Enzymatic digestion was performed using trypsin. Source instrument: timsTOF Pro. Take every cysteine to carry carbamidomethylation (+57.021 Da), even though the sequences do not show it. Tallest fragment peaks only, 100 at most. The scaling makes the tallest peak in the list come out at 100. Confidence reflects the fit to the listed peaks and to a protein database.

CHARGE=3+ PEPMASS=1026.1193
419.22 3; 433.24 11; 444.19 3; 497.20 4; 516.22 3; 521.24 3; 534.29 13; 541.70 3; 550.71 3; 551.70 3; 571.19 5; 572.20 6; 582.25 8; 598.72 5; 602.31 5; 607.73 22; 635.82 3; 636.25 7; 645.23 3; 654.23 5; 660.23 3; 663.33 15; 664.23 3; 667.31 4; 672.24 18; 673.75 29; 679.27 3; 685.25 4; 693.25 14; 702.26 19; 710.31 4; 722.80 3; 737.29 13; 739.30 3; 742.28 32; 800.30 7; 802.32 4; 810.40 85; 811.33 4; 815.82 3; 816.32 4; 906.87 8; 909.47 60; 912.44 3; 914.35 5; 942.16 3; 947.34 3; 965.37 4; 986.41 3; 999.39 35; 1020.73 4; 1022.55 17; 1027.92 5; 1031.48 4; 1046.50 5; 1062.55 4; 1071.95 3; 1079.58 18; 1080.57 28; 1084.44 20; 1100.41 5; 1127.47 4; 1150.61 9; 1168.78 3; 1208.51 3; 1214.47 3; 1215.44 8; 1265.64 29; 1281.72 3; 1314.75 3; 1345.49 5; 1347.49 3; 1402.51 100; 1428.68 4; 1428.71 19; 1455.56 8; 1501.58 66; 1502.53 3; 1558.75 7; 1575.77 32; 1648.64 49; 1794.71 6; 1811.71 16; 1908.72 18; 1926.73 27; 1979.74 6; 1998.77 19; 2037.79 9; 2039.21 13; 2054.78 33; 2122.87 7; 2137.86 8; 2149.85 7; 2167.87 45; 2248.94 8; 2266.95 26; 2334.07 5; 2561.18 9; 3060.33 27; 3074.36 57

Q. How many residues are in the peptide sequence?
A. The peptide is 30 residues long.

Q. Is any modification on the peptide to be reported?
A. No reportable modification.

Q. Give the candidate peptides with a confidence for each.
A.
  HDTGCTAGGGADNMGVFYDAGLVFETNTAK (99%)

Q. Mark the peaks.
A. {"b15": 1402.51, "y7": 810.40, "b16": 1501.58, "y8": 909.47, "b17": 1648.64, "b22": 2167.87, "b20++": 999.39, "b21": 2054.78, "b16-H2O++": 742.28, "y14": 1575.77, "y12": 1265.64, "b19": 1926.73, "b23": 2266.95, "b13++": 607.73, "b22++": 1084.44, "y13": 1428.71, "b6": 672.24, "b19-H2O": 1908.72, "y10": 1079.58, "y9": 1022.55, "b18": 1811.71, "y6": 663.33, "b15-NH3++": 693.25, "y5": 534.29, "y4": 433.24, "y11": 1150.61, "b21-NH3": 2037.79, "b23-H2O": 2248.94, "y14-NH3": 1558.75, "b22-H2O": 2149.85, "b8": 800.30, "b18-NH3": 1794.71, "b20-H2O": 1979.74, "b14": 1345.49, "b10": 914.35, "b12": 1100.41, "b6-H2O": 654.23, "y19++": 1046.50, "y23": 2334.07, "b13-H2O++": 598.72, "b5": 571.19, "internal-FYDA": 497.20, "y10-NH3": 1062.55, "b17-NH3++": 816.32, "b14-H2O++": 664.23, "b12++": 550.71, "b17-H2O++": 815.82, "b12-H2O++": 541.70}

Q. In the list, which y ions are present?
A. y4, y5, y6, y7, y8, y9, y10, y11, y12, y13, y14, y19 and y23.

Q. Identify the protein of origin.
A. Complement C3 (c3, P98093, Oncorhynchus mykiss), residues 599 to 628 (other genes whose proteins hold it: 9).

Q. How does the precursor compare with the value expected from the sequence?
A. Calculated m/z: 1026.1186; error: +0.7 ppm.

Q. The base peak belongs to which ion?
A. The ion b15 accounts for m/z 1402.51: the first 15 residues (HDTGCTAGGGADNMG), charge 1+.